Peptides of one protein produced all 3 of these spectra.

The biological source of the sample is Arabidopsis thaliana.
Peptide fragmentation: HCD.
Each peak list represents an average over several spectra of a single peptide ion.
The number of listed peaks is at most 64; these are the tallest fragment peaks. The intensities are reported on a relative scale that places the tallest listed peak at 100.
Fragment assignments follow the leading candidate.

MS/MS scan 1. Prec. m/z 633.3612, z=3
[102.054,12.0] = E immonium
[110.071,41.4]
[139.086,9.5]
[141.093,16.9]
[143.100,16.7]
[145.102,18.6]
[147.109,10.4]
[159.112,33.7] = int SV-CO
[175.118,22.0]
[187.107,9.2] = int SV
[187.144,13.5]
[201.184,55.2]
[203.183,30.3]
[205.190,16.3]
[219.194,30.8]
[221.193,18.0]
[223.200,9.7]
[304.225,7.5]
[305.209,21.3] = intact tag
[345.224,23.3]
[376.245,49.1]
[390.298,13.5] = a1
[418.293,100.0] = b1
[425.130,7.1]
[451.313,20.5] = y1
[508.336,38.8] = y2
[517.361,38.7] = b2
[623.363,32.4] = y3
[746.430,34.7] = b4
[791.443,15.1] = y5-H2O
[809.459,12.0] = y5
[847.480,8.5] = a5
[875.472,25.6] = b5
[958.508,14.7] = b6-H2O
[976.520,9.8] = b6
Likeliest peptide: (itraq8)-IVDNETISVDGK(itraq8)
Reliability: 99%

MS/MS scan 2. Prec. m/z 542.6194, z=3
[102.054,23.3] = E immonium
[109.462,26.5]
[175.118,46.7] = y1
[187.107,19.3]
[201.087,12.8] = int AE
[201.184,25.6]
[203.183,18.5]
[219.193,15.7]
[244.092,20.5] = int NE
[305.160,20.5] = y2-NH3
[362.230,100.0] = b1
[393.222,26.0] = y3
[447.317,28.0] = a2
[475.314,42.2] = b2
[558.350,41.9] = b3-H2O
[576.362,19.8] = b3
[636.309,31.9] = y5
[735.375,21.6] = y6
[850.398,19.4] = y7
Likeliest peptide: (itraq8)-GLTAEDVNEAFR
Reliability: 99%

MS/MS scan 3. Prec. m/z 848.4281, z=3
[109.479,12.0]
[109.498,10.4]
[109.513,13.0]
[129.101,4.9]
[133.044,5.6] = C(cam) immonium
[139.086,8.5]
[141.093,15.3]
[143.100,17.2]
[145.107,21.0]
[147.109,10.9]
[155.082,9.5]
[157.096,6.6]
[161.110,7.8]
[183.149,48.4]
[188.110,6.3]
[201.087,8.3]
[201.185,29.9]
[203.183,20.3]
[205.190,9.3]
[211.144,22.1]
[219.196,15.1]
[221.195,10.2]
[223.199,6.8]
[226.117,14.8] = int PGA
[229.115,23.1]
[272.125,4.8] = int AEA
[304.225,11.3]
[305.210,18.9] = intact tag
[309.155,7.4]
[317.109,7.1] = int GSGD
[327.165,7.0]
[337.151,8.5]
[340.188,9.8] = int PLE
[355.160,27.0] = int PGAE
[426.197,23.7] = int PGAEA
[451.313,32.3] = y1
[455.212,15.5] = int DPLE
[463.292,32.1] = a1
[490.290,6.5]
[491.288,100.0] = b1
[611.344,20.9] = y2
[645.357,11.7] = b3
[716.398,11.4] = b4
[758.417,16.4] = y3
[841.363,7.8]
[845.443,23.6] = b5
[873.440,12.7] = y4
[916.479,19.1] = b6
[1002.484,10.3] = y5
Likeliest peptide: (itraq8)-WPGAEAVGSGDPLEDFC(cam)K(itraq8)
Reliability: 99%

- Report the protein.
  Glyceraldehyde-3-phosphate dehydrogenase GAPB, chloroplastic (GAPB, P25857).

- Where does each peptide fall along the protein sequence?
  IVDNETISVDGK (141-152), GLTAEDVNEAFR (335-346), WPGAEAVGSGDPLEDFCK (418-435).

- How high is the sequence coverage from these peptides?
  Coverage: 42 of 447 residues, 9%.